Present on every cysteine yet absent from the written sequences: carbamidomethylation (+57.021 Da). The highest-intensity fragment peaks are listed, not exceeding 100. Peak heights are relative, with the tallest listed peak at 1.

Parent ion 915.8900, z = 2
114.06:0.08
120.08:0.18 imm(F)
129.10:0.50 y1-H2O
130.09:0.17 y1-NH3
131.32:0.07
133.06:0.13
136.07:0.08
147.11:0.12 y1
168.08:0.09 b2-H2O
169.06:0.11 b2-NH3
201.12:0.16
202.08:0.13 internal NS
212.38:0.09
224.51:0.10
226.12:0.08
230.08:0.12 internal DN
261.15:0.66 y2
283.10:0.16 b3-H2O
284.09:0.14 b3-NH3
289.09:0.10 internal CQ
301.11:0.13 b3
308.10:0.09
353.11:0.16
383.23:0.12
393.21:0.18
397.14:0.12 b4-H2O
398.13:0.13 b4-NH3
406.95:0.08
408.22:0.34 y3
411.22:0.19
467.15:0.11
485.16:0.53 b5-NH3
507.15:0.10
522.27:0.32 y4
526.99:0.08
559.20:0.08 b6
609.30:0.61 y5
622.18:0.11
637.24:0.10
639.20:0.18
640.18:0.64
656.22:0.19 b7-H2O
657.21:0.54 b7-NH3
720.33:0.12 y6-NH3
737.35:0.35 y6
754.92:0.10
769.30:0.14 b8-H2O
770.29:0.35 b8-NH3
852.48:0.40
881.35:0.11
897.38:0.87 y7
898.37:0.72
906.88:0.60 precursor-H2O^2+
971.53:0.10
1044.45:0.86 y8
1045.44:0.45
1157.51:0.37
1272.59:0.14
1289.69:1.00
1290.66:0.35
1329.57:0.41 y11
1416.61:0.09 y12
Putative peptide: QGDNSGDLFCQSNFNK (99%)
Molecular formula: C75H111N23O29S
Error: +0.9 ppm
Source protein: Dd-gdcA protein (Dd-gdcA, Q8STF9)
Protein positions: 191-206
Organism: Dictyostelium discoideum
Order not shown by the fragments: Q1-D3, D7-L8

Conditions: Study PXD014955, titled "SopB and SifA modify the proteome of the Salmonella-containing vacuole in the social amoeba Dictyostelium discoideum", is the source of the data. Species in the dataset: Dictyostelium discoideum and Salmonella enterica subsp. enterica serovar Typhimurium str. 14028S. Experimental condition: fraction: gel slice 7. Proteins were subjected to digestion with trypsin. Data were collected with HCD fragmentation on Q Exactive.